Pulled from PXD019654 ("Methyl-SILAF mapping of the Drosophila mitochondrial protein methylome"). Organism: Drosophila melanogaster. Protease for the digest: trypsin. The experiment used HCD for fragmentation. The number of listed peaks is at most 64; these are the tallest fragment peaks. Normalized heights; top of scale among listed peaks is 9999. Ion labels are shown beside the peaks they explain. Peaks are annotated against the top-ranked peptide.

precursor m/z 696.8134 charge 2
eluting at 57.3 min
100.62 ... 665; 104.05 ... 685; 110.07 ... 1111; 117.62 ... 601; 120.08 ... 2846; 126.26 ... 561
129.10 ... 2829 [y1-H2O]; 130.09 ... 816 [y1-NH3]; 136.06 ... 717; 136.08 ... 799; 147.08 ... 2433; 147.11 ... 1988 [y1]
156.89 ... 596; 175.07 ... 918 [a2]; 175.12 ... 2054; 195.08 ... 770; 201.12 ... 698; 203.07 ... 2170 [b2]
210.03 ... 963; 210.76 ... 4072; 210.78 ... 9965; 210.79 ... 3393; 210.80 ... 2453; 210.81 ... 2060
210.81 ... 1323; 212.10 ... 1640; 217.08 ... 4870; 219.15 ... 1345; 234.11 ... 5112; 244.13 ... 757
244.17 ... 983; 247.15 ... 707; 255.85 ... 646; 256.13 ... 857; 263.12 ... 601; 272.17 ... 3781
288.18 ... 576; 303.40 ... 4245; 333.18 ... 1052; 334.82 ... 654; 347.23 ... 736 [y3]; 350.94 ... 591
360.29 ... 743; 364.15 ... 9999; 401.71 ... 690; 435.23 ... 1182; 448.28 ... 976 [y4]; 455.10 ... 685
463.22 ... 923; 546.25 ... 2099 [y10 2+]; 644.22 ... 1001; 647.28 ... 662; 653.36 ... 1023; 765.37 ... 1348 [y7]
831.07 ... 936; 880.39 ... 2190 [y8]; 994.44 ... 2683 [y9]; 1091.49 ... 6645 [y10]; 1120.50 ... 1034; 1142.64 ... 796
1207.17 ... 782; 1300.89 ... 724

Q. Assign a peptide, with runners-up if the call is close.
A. SDVPNDSDDTSLK
Posterior probability: 99%

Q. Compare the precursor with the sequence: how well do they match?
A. A theoretical m/z of 696.8099 puts the error at +5.0 ppm.

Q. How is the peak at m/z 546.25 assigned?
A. The peak at m/z 546.25 is the ion y10 2+, which here means the last 10 residues (PNDSDDTSLK), charge 2+.

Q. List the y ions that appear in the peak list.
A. y1, y3, y4, y7, y8, y9 and y10.

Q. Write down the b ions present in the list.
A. b2.